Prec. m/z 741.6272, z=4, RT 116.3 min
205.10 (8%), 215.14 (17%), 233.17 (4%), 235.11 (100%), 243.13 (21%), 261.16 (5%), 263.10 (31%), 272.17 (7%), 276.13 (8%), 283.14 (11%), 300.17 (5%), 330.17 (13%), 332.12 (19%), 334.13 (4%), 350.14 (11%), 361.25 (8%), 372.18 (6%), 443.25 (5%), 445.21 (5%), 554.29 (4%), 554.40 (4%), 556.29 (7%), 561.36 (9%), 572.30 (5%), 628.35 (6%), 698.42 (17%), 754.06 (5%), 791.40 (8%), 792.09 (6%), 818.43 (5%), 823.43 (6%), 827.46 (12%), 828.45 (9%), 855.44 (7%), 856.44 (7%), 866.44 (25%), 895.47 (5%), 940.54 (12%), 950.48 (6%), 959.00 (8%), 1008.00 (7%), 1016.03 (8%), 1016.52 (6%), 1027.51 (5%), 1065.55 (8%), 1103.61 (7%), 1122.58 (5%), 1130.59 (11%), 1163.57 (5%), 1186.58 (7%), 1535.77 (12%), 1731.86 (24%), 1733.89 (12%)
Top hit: DFSLELEVNGKPVTSDEYLEHSLTLK 99%
Modifications: none; Elemental formula: C132H207N31O46; Calculated monoisotopic mass: 2962.4811 Da; Error: -0.5 ppm; Explained intensity: 68%; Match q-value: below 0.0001; Measured neutral mass: 2962.480 Da; Residues whose order the peaks leave open: D1-F2, L4-E5, L6-E7, G10-K11, P12-V13, T14-D16, S22-L23, T24-K26
Assignments:
205.10 (8%) ?, 215.14 (17%) int LT, 233.17 (4%) ?, 235.11 (100%) a2, 243.13 (21%) int LE, 261.16 (5%) ?, 263.10 (31%) b2, 272.17 (7%) ?, 276.13 (8%) ?, 283.14 (11%) ?, 300.17 (5%) int NGK, 330.17 (13%) int SLE, 332.12 (19%) b3-18, 334.13 (4%) ?, 350.14 (11%) b3, 361.25 (8%) y3, 372.18 (6%) int ELE, 443.25 (5%) ?, 445.21 (5%) b4-18, 554.29 (4%) ?, 554.40 (4%) ?, 556.29 (7%) ?, 561.36 (9%) y5, 572.30 (5%) ?, 628.35 (6%) ?, 698.42 (17%) y6, 754.06 (5%) ?, 791.40 (8%) y21(3+), 792.09 (6%) ?, 818.43 (5%) ?, 823.43 (6%) ?, 827.46 (12%) y7, 828.45 (9%) ?, 855.44 (7%) ?, 856.44 (7%) ?, 866.44 (25%) y15(2+), 895.47 (5%) ?, 940.54 (12%) y8, 950.48 (6%) y17-17(2+), 959.00 (8%) y17(2+), 1008.00 (7%) ?, 1016.03 (8%) y18(2+), 1016.52 (6%) ?, 1027.51 (5%) ?, 1065.55 (8%) y19(2+), 1103.61 (7%) y9, 1122.58 (5%) ?, 1130.59 (11%) ?, 1163.57 (5%) ?, 1186.58 (7%) ?, 1535.77 (12%) y13, 1731.86 (24%) b16, 1733.89 (12%) ?

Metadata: Species sampled: Mus musculus. Enzymatic digestion was performed using trypsin. Run on Orbitrap Exploris 480, fragmented with HCD.